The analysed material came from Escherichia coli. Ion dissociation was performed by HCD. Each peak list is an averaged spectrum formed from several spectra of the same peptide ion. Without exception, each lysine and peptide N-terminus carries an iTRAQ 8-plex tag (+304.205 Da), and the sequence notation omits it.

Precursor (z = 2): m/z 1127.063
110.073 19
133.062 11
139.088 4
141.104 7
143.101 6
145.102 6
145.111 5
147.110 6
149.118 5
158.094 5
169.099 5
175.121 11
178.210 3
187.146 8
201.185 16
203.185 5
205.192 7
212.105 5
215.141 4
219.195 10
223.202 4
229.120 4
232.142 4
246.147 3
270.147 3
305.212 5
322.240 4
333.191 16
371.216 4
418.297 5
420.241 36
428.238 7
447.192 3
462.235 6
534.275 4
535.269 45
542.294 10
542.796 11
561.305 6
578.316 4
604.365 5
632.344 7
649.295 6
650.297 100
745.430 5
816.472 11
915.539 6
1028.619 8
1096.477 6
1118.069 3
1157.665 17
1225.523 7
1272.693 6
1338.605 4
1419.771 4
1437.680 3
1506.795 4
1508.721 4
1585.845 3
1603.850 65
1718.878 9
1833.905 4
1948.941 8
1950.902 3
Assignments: 175.12 [y1+ +R], 232.14 [y2+ +G], 333.19 [y3+ +T], 462.24 [y4+ +E], 561.31 [y5+ +V], 632.34 [y6+ +A], 745.43 [y7+ +L], 816.47 [y8+ +A], 915.54 [y9+ +V], 1028.62 [y10+ +L], 1157.67 [y11+ +E], 1272.69 [y12+ +D], 1419.77 [y13+ +F], 1506.80 [y14+ +S], 1603.85 [y15+ +P], 1718.88 [y16+ +D], 1833.91 [y17+ +D], 420.24 [b1+ +D], 535.27 [b2+ +D], 650.30 [b3+ +D], 1096.48 [b7+], 1225.52 [b8+ +E], 1338.61 [b9+ +L], 1437.68 [b10+ +V], 1508.72 [b11+ +A], 158.09 [y1-NH3+], 1585.85 [y15-H2O+], 1118.07 [precursor-H2O++], 229.12 [int(VE)], 447.19 [int(DPSF)], 305.21 [whole tag]
Possible identities: {"DDDPSFDELVALAVETGR": "high"}
Molecular formula: C90[13C]7H153N24[15N]O36
Monoisotopic mass: 2252.1115 Da
Bonds covered: 17 of 17